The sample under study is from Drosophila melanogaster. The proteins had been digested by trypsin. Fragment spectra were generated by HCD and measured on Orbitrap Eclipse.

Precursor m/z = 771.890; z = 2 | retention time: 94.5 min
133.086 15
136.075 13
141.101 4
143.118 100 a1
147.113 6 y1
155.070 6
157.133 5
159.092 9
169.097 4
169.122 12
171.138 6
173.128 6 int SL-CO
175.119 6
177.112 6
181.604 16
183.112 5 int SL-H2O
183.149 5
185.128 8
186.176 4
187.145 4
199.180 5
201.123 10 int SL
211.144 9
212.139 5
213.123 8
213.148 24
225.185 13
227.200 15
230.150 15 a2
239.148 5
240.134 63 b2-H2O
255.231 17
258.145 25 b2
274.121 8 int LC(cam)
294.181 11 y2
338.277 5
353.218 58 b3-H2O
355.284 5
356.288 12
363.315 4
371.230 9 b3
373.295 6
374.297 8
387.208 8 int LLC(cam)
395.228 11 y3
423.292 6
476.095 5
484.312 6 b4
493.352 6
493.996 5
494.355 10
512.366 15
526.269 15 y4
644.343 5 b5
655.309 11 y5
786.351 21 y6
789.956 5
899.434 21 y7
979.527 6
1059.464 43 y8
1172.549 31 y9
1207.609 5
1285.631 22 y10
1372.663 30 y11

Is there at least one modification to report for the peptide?
Yes, it carries carbamidomethylation on the N-terminus and carbamidomethylation on C5.

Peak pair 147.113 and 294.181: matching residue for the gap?
For a gap of 147.068, the match is phenylalanine (F), with residue mass 147.068.

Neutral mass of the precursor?
It comes to 1541.765 Da, via (m/z − 1.00728) × 2.

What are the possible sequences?
(cam)-ISLLC(cam)LMEMTFK
Est. probability: 85%

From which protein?
26S proteasome non-ATPase regulatory subunit 13 (Rpn9, Q7KMP8), residues 277 to 288.

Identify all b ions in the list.
b2, b3, b4 and b5.